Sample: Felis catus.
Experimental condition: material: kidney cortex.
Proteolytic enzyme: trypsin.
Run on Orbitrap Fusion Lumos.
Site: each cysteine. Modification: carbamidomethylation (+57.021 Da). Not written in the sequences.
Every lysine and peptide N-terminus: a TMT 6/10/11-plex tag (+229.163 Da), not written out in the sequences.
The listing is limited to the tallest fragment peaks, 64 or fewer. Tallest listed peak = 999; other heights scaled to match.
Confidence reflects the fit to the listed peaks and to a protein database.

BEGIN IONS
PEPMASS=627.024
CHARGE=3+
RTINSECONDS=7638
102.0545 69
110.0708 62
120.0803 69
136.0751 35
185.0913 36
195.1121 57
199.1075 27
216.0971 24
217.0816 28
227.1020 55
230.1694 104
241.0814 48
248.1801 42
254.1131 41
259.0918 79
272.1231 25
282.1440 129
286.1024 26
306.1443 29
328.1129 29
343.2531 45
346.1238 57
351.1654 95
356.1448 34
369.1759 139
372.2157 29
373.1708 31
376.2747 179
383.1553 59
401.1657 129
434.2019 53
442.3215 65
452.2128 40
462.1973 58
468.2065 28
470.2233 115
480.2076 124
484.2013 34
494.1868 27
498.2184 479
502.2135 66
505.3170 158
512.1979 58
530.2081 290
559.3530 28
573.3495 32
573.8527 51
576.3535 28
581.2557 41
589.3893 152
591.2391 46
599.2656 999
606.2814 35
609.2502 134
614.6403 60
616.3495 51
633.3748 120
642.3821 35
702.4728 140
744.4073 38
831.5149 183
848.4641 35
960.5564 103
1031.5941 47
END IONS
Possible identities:
1. IVFLEEASQQEK (99%)
Elemental formula: C79[13C]8H141N17[15N]2O26; Calculated mass: 1878.0504 Da; Share of listed intensity explained: 28%; Bonds covered: 10 of 11; Precursor neutral mass: 1878.050 Da
Assignments: 376.2747 [y1], 505.3170 [y2], 633.3748 [y3], 848.4641 [y5], 343.2531 [b1], 442.3215 [b2], 589.3893 [b3], 702.4728 [b4], 831.5149 [b5], 960.5564 [b6], 1031.5941 [b7], 616.3495 [y3-NH3], 744.4073 [y4-NH3], 372.2157 [y4-H2O^2+], 102.0545 [immonium E], 120.0803 [immonium F], 230.1694 [whole tag]